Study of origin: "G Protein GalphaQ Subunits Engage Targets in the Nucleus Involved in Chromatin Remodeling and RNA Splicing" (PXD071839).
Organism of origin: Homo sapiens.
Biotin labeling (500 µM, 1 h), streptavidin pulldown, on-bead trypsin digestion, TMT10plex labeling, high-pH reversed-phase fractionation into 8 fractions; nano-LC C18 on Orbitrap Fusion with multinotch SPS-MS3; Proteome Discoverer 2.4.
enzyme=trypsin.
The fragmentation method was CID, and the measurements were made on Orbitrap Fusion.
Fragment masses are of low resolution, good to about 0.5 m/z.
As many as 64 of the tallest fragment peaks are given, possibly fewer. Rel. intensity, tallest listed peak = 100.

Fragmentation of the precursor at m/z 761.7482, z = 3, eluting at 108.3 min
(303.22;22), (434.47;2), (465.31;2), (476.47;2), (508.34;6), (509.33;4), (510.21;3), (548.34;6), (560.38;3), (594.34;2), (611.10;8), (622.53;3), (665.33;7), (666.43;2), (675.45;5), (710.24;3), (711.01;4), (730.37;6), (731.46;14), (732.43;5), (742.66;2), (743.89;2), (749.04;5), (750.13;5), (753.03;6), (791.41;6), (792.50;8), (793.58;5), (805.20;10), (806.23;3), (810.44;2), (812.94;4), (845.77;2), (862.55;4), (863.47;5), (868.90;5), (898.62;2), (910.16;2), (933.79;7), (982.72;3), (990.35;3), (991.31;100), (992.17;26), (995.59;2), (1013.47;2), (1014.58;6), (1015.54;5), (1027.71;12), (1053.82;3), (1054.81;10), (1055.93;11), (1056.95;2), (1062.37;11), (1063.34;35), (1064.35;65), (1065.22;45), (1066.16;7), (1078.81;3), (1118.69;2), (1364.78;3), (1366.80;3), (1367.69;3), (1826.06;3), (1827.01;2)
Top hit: (tmtpro)-C(cam)EAVVAELK(tmtpro)QEDQR
Probability correct: 99%
Calculated mass: 2282.2186 Da
Backbone bonds with an ion: 9 of 13
Source protein: Centrosomal protein of 131 kDa (CEP131, Q9UPN4)
Measured neutral mass: 2282.223 Da
Order not shown by the fragments: A6-E7, L8-K9, Q10-E11
Assigned peaks: b(12)++ = 991.31, b(7) = 1063.34, y(2) = 303.22, b(9)++ = 805.20, b(13)++ = 1054.81, y(7)++ = 611.10, b(3) = 665.33, b(11)++ = 933.79, b(5) = 863.47, y(9)++ = 711.01, y(12)++ = 845.77, b(2) = 594.34, b(1) = 465.31, b(3) 13C = 666.43, y(13)++ = 910.16